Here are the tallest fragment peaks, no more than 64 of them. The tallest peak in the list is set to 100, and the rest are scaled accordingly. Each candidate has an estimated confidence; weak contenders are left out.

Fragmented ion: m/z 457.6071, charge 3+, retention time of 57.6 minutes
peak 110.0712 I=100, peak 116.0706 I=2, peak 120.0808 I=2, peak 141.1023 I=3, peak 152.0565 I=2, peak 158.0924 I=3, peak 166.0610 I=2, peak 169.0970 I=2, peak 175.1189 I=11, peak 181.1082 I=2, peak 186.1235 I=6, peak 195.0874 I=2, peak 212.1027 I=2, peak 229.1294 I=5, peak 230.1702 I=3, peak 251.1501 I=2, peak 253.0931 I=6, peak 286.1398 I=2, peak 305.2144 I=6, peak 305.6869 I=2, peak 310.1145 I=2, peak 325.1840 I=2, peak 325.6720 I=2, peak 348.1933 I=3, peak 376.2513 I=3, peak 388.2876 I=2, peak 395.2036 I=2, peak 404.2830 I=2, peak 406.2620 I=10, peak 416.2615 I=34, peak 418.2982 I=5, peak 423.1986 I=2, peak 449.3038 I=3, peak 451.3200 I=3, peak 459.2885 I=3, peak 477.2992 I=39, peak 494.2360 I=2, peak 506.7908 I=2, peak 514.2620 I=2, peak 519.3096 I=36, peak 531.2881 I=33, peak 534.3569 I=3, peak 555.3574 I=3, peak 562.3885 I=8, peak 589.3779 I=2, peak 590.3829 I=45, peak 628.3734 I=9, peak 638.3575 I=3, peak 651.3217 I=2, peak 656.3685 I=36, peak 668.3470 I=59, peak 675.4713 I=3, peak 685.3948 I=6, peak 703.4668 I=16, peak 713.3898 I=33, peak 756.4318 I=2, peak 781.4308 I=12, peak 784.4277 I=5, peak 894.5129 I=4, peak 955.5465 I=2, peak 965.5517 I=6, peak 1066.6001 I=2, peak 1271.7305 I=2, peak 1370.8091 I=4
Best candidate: [TMTpro]-TALIHDGLAR
Reliability: about even
Other contenders: [TMTpro]-TAIIHDGLAR (about even)
Marked peaks under the best match: imm. H (110.0712) | y6 (668.3470) | b3 (590.3829) | b2 (477.2992) | y4 (416.2615) | y5 (531.2881) | b4 (703.4668) | y7 (781.4308) | y1 (175.1189) | b1 (406.2620) | a3 (562.3885) | int(HD) (253.0931) | y9 (965.5517) | cleaved tag (305.2144) | y2-NH3 (229.1294) | parent (1370.8091) | y8 (894.5129) | a2 (449.3038) | b2-H2O (459.2885) | a4 (675.4713) | y1-NH3 (158.0924) | b6 (955.5465) | int(DGL) (286.1398) | int(IHDG) (423.1986) | int(IH) (251.1501) | y5-NH3 (514.2620) | y6-H2O^2 (325.6720) | int(HDG) (310.1145) | y6-NH3 (651.3217) | b7^2 (506.7908)

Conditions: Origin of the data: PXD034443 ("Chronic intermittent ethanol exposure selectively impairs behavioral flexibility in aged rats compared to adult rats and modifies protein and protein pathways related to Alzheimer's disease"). Origin (species): Rattus norvegicus. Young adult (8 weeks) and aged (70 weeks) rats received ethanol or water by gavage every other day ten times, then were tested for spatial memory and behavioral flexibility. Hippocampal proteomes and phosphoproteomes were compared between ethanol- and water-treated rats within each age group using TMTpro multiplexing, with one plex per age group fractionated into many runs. Sample conditions: material: hippocampus; time: young adult (8 weeks old at start); extract: phosphopeptide enrichment; tmt mix: ethanol gavage and water gavage rats; fraction: 10. Proteins were cut into peptides with trypsin. The measurements were made on Q Exactive HF.